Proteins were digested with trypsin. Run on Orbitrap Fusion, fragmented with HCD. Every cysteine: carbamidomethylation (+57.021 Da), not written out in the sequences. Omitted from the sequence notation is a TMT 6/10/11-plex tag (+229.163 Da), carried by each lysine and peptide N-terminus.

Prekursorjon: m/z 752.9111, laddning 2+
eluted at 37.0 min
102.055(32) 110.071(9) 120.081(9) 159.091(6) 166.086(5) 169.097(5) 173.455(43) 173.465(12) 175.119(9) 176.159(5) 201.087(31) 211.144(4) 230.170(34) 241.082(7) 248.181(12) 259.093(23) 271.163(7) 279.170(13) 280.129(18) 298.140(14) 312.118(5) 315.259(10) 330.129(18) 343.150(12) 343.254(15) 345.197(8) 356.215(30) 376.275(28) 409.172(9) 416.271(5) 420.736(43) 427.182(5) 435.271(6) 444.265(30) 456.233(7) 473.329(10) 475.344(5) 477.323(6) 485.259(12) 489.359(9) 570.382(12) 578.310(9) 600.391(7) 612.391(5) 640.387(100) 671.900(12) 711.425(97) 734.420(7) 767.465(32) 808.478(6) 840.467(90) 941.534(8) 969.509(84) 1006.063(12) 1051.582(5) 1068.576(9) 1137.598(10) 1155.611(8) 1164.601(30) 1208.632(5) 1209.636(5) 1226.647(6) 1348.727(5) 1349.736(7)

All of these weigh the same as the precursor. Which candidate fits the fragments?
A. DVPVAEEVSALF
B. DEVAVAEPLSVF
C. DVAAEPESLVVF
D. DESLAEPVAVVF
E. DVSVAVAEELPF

It's A: DVPVAEEVSALF.

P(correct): 99%
Marked peaks:
640.387: b4+
711.425: b5+
840.467: b6+
969.509: b7+
230.170: tag ion
102.055: immonium E
201.087: int. AE
444.265: b2+
259.093: int. EE
330.129: int. AEE
279.170: y2+
1137.598: b9-H2O+
120.081: immonium F
1068.576: b8+
345.197: b1+
1155.611: b9+
241.082: int. EE-H2O
1226.647: b10+
416.271: a2+
1209.636: b10-H2O+ iso1
612.391: a4+
312.118: int. AEE-H2O
166.086: y1+
1208.632: b10-H2O+